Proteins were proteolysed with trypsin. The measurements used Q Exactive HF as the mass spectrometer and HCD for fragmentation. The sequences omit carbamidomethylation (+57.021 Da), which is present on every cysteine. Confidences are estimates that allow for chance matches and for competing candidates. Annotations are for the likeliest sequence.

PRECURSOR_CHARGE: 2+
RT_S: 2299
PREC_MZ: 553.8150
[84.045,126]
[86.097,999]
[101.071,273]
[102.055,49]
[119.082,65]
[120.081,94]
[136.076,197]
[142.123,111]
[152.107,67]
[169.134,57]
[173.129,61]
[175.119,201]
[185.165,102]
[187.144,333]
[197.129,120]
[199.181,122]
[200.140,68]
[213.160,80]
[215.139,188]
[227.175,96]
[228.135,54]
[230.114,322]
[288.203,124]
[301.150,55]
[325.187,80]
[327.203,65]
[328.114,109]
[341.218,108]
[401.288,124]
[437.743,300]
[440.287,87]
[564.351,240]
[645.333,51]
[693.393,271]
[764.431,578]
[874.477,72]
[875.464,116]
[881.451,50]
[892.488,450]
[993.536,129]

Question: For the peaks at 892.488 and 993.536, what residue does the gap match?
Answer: Spacing 101.048 -> threonine (T), residue mass 101.048.

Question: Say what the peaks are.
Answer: 84.05 imm. E-H2O, 86.10 imm. L/I, 101.07 imm. Q, 102.06 imm. E, 136.08 imm. Y, 175.12 y1, 187.14 a2, 197.13 b2-H2O, 199.18 internal LL-CO, 215.14 b2, 227.18 internal LL, 230.11 internal TQ, 288.20 y2, 301.15 internal TQA, 325.19 b3-H2O, 401.29 y3, 437.74 y7-H2O^2, 564.35 y4, 693.39 y5, 764.43 y6, 874.48 y7-H2O, 875.46 y7-NH3, 892.49 y7, 993.54 y8

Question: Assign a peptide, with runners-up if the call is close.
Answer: LTQAEYLLR (almost certain)

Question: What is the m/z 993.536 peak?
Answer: Assignment for m/z 993.536: y8, i.e. the last 8 residues (TQAEYLLR), charge 1+.

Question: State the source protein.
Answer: histidine kinase (slr6001, Q6YS03), residues 228 to 236.

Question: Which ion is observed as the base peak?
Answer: m/z 86.097 is due to imm. L/I, that is, the immonium ion of leucine or isoleucine.

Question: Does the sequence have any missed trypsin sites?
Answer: Missed sites: 0.